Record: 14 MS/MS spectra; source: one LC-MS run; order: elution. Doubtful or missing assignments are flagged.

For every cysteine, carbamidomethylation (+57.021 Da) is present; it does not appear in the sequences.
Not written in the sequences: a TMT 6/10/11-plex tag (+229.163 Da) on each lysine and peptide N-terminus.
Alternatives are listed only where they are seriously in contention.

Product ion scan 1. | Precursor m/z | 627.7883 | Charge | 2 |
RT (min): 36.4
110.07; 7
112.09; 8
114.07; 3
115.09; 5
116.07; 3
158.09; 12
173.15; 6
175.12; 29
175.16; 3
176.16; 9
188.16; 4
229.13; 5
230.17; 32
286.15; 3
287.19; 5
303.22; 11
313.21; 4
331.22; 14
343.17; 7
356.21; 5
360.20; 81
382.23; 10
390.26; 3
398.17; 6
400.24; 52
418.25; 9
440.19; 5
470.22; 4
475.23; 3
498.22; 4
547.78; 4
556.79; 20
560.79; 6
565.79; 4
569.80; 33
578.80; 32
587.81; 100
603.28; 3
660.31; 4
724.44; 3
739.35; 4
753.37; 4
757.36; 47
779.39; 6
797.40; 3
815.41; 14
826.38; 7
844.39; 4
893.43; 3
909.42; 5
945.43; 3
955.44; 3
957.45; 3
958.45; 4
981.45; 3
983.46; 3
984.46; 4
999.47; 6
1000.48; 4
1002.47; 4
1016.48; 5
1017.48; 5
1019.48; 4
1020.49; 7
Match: TS[Phospho]PGGADGGAR
ID confidence: 98%
Alternative assignments: none in contention
Assignments:
- 360.20: y4
- 400.24: b2-H3PO4
- 757.36: y9
- 578.80: precursor-H3PO4 2+
- 230.17: intact tag
- 175.12: y1
- 331.22: b1
- 158.09: y1-NH3
- 303.22: a1
- 112.09: R-NH3 immonium
- 826.38: y10-H3PO4
- 343.17: y4-NH3
- 398.17: internal PGGAD
- 229.13: y2-NH3
- 470.22: a2
- 660.31: y8
- 498.22: b2
- 739.35: y9-H2O
- 797.40: b7-H3PO4
- 286.15: y3-NH3
- 475.23: y5
- 603.28: y7

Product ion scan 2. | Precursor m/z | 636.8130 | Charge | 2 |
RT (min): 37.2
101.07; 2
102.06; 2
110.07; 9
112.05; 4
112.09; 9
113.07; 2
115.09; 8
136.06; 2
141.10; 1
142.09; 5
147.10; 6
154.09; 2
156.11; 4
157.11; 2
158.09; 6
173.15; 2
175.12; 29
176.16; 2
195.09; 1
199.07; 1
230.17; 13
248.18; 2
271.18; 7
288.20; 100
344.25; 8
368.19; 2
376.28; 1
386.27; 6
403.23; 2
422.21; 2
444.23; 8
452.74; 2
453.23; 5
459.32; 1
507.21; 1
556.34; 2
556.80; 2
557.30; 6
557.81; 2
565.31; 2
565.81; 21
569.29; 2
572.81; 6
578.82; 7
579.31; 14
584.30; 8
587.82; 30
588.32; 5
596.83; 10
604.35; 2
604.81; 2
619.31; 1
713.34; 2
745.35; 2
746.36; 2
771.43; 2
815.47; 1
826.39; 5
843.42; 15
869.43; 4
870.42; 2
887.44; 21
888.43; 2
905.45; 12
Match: RTS[Phospho]SEDLR
ID confidence: 60%
Alternative assignments: RT[Phospho]SSEDLR (confidence 35%)
The fragments leave the site open.
Assignments for the first candidate:
- 288.20: y2
- 587.82: precursor-H3PO4 2+
- 175.12: y1
- 887.44: b6-H3PO4
- 230.17: intact tag
- 112.09: R-NH3 immonium
- 444.23: b6-H3PO4 2+
- 271.18: y2-NH3
- 158.09: y1-NH3
- 386.27: b1
- 403.23: y3
- 102.06: E immonium
- 556.34: b3-H3PO4
- 157.11: y1-H2O
- 459.32: a2
- 619.31: y5

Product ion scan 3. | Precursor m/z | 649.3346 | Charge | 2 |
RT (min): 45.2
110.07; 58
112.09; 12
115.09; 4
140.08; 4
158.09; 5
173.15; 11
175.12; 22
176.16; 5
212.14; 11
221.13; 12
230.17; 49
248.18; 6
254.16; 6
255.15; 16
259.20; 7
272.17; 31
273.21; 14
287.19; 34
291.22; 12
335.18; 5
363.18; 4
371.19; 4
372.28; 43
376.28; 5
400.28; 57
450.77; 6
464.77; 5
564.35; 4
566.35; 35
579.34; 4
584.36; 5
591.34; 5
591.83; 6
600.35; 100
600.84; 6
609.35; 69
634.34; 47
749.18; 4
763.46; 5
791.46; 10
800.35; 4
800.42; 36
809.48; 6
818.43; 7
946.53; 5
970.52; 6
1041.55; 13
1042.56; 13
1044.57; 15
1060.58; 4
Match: GLPS[Phospho]PGAHPR
ID confidence: 99%
Alternative assignments: none in contention
Assignments:
- 600.35: precursor-H3PO4 2+
- 110.07: H immonium
- 400.28: b2
- 230.17: intact tag
- 634.34: y6
- 372.28: a2
- 800.42: y8-H3PO4
- 566.35: b4-H3PO4
- 287.19: b1
- 272.17: y2
- 175.12: y1
- 255.15: y2-NH3
- 112.09: R-NH3 immonium
- 791.46: b7-H3PO4
- 259.20: a1
- 254.16: y2-H2O
- 464.77: b8-H3PO4 2+
- 158.09: y1-NH3
- 363.18: internal PGAH

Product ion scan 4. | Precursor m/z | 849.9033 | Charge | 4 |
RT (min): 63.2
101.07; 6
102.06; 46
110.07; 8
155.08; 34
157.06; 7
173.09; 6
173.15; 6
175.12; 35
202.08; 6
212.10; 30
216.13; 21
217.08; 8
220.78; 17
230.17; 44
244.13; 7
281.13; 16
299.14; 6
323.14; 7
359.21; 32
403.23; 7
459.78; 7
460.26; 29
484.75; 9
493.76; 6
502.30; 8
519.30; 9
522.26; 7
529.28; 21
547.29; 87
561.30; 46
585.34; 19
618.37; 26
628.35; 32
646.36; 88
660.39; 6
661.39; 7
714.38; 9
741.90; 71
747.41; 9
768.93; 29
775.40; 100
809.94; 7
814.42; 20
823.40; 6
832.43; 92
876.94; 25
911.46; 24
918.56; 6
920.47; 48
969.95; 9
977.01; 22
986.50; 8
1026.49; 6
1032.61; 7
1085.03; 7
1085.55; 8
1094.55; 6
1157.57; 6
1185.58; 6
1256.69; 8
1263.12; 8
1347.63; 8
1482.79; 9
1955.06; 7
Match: ETSVEGPGGSSELSSNS[Phospho]PESHNKPTTSR
ID confidence: 75%
Alternative assignments: ETSVEGPGGSSELSS[Phospho]NSPESHNKPTTSR (confidence 20%)
The fragments leave the site open.
Assignments for the first candidate:
- 775.40: b5
- 832.43: b6
- 646.36: b4
- 547.29: b3
- 741.90: y11 2+
- 920.47: y15-H3PO4 2+
- 561.30: y5
- 102.06: E immonium
- 230.17: intact tag
- 175.12: y1
- 155.08: internal GP
- 359.21: b1
- 628.35: b4-H2O
- 212.10: internal GPG
- 460.26: b2
- 618.37: a4
- 876.94: y14-H3PO4 2+
- 977.01: y16-H3PO4 2+
- 529.28: b3-H2O
- 814.42: b6-H2O
- 585.34: y8 2+
- 1482.79: y11
- 519.30: a3
- 747.41: a5
- 217.08: internal SE
- 986.50: b8
- 110.07: H immonium
- 1256.69: y9
- 459.78: y6 2+
- 1032.61: y7
- 1185.58: y21-H3PO4 2+
- 918.56: y6
- 202.08: internal SN
- 299.14: internal PGGS

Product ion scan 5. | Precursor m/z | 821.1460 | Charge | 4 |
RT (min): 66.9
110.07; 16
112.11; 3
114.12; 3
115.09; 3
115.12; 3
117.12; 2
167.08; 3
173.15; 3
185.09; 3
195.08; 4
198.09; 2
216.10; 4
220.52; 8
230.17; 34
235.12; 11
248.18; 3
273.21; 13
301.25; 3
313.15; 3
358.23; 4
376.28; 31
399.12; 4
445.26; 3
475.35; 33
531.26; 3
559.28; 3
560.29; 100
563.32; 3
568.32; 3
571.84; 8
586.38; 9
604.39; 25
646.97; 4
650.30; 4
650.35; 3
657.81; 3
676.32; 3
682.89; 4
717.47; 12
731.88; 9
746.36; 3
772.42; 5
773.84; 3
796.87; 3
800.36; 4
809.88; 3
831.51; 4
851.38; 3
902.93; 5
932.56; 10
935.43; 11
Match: QSDPHSM[Oxidation]DRDGQTVS[Phospho]PQSATNLEVK
ID confidence: 65%
Alternative assignments: QSDPHSM[Oxidation]DRDGQTVSPQS[Phospho]ATNLEVK (confidence 15%); QSDPHSM[Oxidation]DRDGQT[Phospho]VSPQSATNLEVK (confidence 10%)
The fragments leave the site open.
Assignments for the first candidate:
- 560.29: b3
- 230.17: intact tag
- 475.35: y2
- 376.28: y1
- 604.39: y3
- 110.07: H immonium
- 717.47: y4
- 235.12: internal PH
- 932.56: y6
- 586.38: y3-H2O
- 216.10: internal QS
- 831.51: y5
- 358.23: b1
- 650.30: b9 2+
- 800.36: b12 2+
- 445.26: b2
- 313.15: internal PQS
- 198.09: internal QS-H2O

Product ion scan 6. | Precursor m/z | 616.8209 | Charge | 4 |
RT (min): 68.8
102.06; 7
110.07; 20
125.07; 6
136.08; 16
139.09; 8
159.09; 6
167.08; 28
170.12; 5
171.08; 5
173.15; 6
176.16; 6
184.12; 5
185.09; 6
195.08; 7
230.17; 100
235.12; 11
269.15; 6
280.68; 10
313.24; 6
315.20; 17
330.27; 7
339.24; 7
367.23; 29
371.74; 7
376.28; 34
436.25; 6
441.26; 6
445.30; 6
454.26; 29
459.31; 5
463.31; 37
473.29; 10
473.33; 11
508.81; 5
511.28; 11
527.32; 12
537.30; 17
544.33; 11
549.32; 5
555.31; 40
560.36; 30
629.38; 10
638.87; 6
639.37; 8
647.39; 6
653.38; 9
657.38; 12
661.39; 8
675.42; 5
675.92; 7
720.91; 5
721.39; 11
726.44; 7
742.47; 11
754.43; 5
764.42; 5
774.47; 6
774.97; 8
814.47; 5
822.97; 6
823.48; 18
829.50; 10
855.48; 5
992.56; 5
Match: HSTPS[Phospho]PTKYSLS[Phospho]PSK
ID confidence: 80%
Alternative assignments: HST[Phospho]PSPTKYSLS[Phospho]PSK (confidence 15%)
The fragments leave the site open.
Assignments for the first candidate:
- 230.17: intact tag
- 555.31: b3
- 463.31: y2
- 376.28: y1
- 560.36: y3
- 367.23: b1
- 454.26: b2
- 167.08: internal PS-H2O
- 110.07: H immonium
- 315.20: y4-H3PO4 2+
- 537.30: b3-H2O
- 136.08: Y immonium
- 527.32: a3
- 721.39: b5-H3PO4
- 742.47: y5-H3PO4
- 629.38: y4-H3PO4
- 829.50: y6-H3PO4
- 280.68: y3 2+
- 639.37: b8-H3PO4 2+ isotope
- 774.97: y10-H3PO4 2+ isotope
- 339.24: a1
- 371.74: y5-H3PO4 2+
- 675.92: y8-H3PO4 2+ isotope
- 269.15: b3-H2O 2+
- 774.47: y10-H3PO4 2+
- 638.87: b8-H3PO4 2+
- 445.30: y2-H2O
- 185.09: internal PS
- 436.25: b2-H2O
- 675.42: y8-H3PO4 2+
- 992.56: y7-H3PO4
- 184.12: b1 2+
- 459.31: internal TK

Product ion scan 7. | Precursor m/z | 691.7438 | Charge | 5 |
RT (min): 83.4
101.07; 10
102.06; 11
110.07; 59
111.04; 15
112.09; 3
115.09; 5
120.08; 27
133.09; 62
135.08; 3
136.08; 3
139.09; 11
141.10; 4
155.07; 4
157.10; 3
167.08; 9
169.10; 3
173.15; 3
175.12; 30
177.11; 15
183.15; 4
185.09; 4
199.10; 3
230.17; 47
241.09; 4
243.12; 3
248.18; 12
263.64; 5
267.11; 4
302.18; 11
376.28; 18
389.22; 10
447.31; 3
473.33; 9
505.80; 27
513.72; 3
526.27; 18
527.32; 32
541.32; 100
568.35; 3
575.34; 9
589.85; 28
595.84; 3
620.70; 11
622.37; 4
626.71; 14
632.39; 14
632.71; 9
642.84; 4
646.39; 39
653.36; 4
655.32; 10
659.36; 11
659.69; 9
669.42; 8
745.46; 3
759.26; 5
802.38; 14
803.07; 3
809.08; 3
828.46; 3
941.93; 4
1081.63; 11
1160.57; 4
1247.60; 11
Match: ALRAPQSGAPLPSS[Phospho]GNEQHSSASIFEHVDR
ID confidence: 50%
Alternative assignments: ALRAPQSGAPLPS[Phospho]SGNEQHSSASIFEHVDR (confidence 35%)
The fragments leave the site open.
Assignments for the first candidate:
- 541.32: b9 2+
- 110.07: H immonium
- 230.17: intact tag
- 646.39: b11 2+
- 175.12: y1
- 589.85: b10 2+
- 120.08: F immonium
- 505.80: b8 2+
- 526.27: y4
- 802.38: y6
- 1081.63: b9
- 102.06: E immonium
- 1247.60: y11
- 389.22: y3
- 655.32: y5
- 101.07: Q immonium
- 167.08: internal PS-H2O
- 263.64: y4 2+
- 1160.57: y10
- 267.11: internal EH
- 141.10: internal AP-CO
- 185.09: internal PS
- 157.10: internal PS-CO
- 169.10: internal AP
- 112.09: R-NH3 immonium

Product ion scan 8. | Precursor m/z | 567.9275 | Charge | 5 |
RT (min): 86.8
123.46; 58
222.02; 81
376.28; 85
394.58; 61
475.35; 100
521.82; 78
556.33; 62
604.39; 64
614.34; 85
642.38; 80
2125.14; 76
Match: SPAEAKS[Phospho]PAEAKSPIEVK
ID confidence: 85%
Alternative assignments: SPAEAKSPAEAKS[Phospho]PIEVK (confidence 5%)
The fragments leave the site open.
Assignments for the first candidate:
- 475.35: y2
- 376.28: y1
- 614.34: b4
- 521.82: b6 2+
- 604.39: y3
- 556.33: b7-H3PO4 2+

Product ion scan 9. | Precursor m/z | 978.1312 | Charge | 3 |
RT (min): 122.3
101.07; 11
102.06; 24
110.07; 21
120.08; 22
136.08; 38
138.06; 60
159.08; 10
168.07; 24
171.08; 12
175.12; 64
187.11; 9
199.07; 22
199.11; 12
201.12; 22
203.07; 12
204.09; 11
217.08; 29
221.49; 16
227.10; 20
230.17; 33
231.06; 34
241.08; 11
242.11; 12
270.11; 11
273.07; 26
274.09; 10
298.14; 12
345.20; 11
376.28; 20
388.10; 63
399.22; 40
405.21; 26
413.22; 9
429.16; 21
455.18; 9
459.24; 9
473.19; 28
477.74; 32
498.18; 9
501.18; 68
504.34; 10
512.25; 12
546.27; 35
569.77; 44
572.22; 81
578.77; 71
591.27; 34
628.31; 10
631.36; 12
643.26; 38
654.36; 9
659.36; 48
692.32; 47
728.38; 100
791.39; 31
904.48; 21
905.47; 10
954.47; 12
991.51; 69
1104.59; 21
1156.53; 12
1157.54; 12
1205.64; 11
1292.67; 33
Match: DNSIS[Phospho]PESDVDTASTISLVTGETER
ID confidence: 99%
Alternative assignments: none in contention
Assignments:
- 728.38: b5-H3PO4
- 991.51: y9
- 175.12: y1
- 659.36: b4
- 692.32: y6
- 643.26: internal PESDVD
- 546.27: b3
- 591.27: y5
- 230.17: intact tag
- 1292.67: y12
- 791.39: y7
- 405.21: y3
- 102.06: E immonium
- 429.16: internal PESD
- 904.48: y8
- 1104.59: y10
- 1157.54: b9-H3PO4 isotope
- 954.47: b7-H3PO4
- 631.36: a4
- 1156.53: b9-H3PO4
- 345.20: b1
- 1205.64: y11
- 459.24: b2

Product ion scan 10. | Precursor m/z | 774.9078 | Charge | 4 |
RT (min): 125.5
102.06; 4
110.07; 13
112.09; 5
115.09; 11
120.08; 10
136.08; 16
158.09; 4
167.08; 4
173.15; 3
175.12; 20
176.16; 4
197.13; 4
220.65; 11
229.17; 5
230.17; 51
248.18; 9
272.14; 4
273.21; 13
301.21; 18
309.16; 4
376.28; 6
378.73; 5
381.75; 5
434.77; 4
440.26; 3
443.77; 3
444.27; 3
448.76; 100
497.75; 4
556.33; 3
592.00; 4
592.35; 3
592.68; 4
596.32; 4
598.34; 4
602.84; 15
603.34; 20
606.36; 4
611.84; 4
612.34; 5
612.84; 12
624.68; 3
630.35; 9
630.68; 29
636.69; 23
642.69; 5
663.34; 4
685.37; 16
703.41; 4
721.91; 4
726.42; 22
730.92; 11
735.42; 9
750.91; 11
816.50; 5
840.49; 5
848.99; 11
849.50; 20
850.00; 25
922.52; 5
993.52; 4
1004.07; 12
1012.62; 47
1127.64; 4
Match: APTTRGT[Phospho]PQT[Phospho]PKDDPVLTLLSNR
ID confidence: 85%
Alternative assignments: none in contention
Assignments:
- 448.76: b7-H3PO4 2+
- 230.17: intact tag
- 1012.62: y9
- 850.00: y13 2+ 2nd isotope
- 175.12: y1
- 849.50: y13 2+ isotope
- 301.21: b1
- 685.37: internal PKDD
- 273.21: a1
- 848.99: y13 2+
- 378.73: b5 2+
- 112.09: R-NH3 immonium
- 840.49: y13-NH3 2+
- 816.50: y7
- 703.41: y6
- 158.09: y1-NH3
- 497.75: b7 2+
- 272.14: y2-NH3
- 1127.64: y10

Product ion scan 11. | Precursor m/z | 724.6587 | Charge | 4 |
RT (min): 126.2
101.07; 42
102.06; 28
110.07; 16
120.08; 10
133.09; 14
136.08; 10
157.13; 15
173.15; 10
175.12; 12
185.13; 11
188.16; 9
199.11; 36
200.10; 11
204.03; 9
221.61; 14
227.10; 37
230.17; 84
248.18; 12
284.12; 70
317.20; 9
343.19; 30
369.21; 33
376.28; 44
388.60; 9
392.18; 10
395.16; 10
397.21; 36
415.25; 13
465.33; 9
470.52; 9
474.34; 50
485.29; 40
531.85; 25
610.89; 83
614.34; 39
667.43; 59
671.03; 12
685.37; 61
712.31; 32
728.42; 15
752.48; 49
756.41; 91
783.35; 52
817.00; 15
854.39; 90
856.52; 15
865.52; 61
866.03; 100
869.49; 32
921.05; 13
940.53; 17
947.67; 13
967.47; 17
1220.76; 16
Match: SVS[Phospho]EAALAQPEGLLGTDTLKK
ID confidence: 95%
Alternative assignments: none in contention
Assignments:
- 866.03: y12 2+ isotope
- 756.41: b6-H3PO4
- 854.39: b6
- 230.17: intact tag
- 610.89: y7 2+
- 284.12: internal PEG
- 685.37: b5-H3PO4
- 865.52: y12 2+
- 667.43: y8 2+
- 783.35: b5
- 474.34: y4 2+
- 752.48: y10 2+
- 376.28: y1
- 101.07: Q immonium
- 485.29: b3-H3PO4
- 614.34: b4-H3PO4
- 227.10: internal PE
- 397.21: internal PEGL
- 199.11: internal PE-CO
- 712.31: b4
- 869.49: b7-H3PO4
- 102.06: E immonium
- 531.85: y5 2+
- 940.53: b8-H3PO4
- 967.47: b7
- 1220.76: y7
- 157.13: internal AL-CO
- 817.00: y11 2+
- 856.52: y12-H2O 2+
- 947.67: y4
- 921.05: y13-NH3 2+
- 185.13: internal AL
- 200.10: internal AQ
- 465.33: y4-H2O 2+
- 317.20: b1

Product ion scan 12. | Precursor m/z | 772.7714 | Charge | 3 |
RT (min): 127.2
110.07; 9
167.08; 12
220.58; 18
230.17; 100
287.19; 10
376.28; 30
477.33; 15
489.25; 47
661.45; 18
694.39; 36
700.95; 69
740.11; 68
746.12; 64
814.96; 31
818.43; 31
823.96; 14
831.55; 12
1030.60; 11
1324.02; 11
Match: GSDLFS[Phospho]PKDAVAITK
ID confidence: 99%
Alternative assignments: none in contention
Assignments:
- 230.17: intact tag
- 700.95: y9 2+
- 740.11: precursor-H3PO4 3+
- 489.25: b3
- 694.39: b9-H3PO4 2+
- 814.96: b12-H3PO4 2+
- 818.43: b6-H3PO4
- 376.28: y1
- 661.45: y4
- 477.33: y2
- 831.55: y6
- 287.19: b1

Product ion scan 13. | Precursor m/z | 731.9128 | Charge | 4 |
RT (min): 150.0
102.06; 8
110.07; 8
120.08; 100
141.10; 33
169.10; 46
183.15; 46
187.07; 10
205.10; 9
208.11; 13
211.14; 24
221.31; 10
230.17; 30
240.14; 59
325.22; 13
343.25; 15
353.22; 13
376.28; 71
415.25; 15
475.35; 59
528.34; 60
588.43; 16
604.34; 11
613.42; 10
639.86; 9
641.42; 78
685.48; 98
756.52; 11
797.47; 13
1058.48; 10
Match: GQLISS[Phospho]PTFTAPAALFGEAAPLVK
ID confidence: 60%
Alternative assignments: GQLIS[Phospho]SPTFTAPAALFGEAAPLVK (confidence 25%)
The fragments leave the site open.
Assignments for the first candidate:
- 120.08: F immonium
- 685.48: y4
- 641.42: b4
- 376.28: y1
- 528.34: b3
- 240.14: internal APA
- 475.35: y2
- 169.10: internal AP
- 183.15: internal PL-CO
- 141.10: internal AP-CO
- 230.17: intact tag
- 211.14: internal PL
- 588.43: y3
- 343.25: y4 2+
- 415.25: b2
- 353.22: internal PAAL
- 797.47: b6-H3PO4
- 756.52: y5
- 187.07: internal GE
- 613.42: a4
- 205.10: internal FG
- 102.06: E immonium

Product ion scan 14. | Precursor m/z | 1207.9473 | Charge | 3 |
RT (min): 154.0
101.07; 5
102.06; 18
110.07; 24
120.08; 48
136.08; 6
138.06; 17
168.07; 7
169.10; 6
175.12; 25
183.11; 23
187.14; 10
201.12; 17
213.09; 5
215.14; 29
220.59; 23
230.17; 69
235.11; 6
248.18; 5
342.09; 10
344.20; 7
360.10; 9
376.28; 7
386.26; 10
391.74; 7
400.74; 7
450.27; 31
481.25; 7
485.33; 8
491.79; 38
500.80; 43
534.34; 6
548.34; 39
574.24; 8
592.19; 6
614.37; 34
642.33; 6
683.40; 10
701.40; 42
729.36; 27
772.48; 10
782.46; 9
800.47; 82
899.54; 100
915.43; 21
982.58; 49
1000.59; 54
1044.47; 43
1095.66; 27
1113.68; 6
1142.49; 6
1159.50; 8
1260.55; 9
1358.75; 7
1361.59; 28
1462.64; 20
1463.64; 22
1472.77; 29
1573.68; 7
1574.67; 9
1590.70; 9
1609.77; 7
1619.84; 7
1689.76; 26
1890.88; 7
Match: GVVESVVTIEDDFITVVQTTTDEGESGSHSVR
ID confidence: 99%
Alternative assignments: none in contention
Assignments:
- 899.54: b7
- 800.47: b6
- 230.17: intact tag
- 1000.59: b8
- 982.58: b8-H2O
- 120.08: F immonium
- 1044.47: y10
- 701.40: b5
- 614.37: b4
- 1472.77: b12
- 215.14: internal TI
- 1361.59: y13
- 729.36: y7
- 1095.66: b9-H2O
- 1689.76: y16
- 175.12: y1
- 110.07: H immonium
- 183.11: internal VT-H2O
- 1463.64: y14 isotope
- 915.43: y9
- 1462.64: y14
- 102.06: E immonium
- 201.12: internal VT
- 772.48: a6
- 187.14: internal TI-CO
- 683.40: b5-H2O
- 342.09: internal EDD-H2O
- 386.26: b2
- 360.10: internal EDD
- 1590.70: y15
- 1260.55: y12
- 782.46: b6-H2O
- 485.33: b3
- 1159.50: y11
- 481.25: y4-NH3
- 1573.68: y15-NH3
- 1609.77: y30-H2O 2+
- 1619.84: b13
- 1113.68: b9
- 642.33: y6
- 101.07: Q immonium

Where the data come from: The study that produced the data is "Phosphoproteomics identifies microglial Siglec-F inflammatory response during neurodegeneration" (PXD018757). Sample species: Mus musculus. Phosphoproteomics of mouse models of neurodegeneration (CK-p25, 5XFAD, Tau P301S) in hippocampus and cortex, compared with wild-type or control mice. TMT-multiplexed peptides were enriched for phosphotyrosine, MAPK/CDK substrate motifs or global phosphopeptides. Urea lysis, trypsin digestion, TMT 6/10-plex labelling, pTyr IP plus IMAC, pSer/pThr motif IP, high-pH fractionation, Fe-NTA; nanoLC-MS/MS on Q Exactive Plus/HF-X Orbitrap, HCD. Enzyme used for proteolysis: trypsin. Frag. method: HCD.